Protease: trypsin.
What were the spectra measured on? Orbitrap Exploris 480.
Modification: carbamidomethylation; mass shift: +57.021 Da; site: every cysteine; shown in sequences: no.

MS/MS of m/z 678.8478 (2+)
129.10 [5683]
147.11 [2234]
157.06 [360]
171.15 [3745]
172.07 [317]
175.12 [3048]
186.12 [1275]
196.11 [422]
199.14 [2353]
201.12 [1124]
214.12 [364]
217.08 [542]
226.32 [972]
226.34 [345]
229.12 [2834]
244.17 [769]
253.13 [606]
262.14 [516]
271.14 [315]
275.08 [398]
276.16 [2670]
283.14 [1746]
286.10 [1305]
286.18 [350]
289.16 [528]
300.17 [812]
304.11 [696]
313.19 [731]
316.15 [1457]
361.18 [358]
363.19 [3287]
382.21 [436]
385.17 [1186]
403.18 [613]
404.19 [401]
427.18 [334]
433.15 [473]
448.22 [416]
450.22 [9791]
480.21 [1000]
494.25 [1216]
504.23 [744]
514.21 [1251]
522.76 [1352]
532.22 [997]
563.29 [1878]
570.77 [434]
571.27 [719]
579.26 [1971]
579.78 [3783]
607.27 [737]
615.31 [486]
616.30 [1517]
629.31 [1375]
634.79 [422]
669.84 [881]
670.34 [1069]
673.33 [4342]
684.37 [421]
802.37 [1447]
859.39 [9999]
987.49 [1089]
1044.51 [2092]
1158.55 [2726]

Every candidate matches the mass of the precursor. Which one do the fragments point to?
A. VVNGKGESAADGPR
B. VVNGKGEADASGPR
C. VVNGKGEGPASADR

VVNGKGEGPASADR, labeled C.

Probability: 99%
Fragment ions: 175.12 = y1 | 361.18 = y3 | 448.22 = y4 | 616.30 = y6 | 673.33 = y7 | 802.37 = y8 | 859.39 = y9 | 987.49 = y10 | 494.25 = y10^2+ | 1044.51 = y11 | 522.76 = y11^2+ | 1158.55 = y12 | 579.78 = y12^2+ | 629.31 = y13^2+ | 199.14 = b2 | 313.19 = b3 | 684.37 = b7 | 570.77 = y12-H2O^2+ | 571.27 = y12-NH3^2+ | 171.15 = a2 | 669.84 = precursor-H2O^2+ | 670.34 = precursor-NH3^2+ | 172.07 = int(NG) | 186.12 = int(GK) | 214.12 = int(VN) | 271.14 = int(VNG) | 300.17 = int(NGK)